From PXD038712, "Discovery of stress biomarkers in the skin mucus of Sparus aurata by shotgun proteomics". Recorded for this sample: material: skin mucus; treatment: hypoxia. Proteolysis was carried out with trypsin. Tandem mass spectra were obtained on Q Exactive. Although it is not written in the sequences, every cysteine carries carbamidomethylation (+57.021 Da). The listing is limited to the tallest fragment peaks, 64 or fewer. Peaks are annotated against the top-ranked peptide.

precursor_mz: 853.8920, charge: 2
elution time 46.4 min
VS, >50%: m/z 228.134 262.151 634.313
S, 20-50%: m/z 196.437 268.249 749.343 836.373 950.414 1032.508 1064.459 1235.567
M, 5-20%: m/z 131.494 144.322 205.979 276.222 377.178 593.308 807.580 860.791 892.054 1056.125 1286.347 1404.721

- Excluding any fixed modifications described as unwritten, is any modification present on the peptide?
  Yes, it bears deamidation on N10.

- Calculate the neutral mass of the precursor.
  (m/z − 1.00728) × 2 = 1705.769 Da.

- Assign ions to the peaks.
  262.15 → y2
377.18 → y3
634.31 → y6
749.34 → y7
836.37 → y8
950.41 → y9
1064.46 → y10
228.13 → b2

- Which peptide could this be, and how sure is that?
  INMNGINNSN(+0.98)GTVDSR - secure

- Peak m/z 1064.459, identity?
  The identity of the m/z 1064.459 peak is y10: the last 10 residues (NNSNGTVDSR), charge 1+.

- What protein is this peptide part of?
  Ubiquitin-conjugating enzyme E2 variant 2 (UBE2V2, A0A671UKY6), residues 90 to 105.

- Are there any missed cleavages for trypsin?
  None.

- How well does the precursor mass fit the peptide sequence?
  Compared with the calculated m/z (853.8918), the error amounts to +0.3 ppm.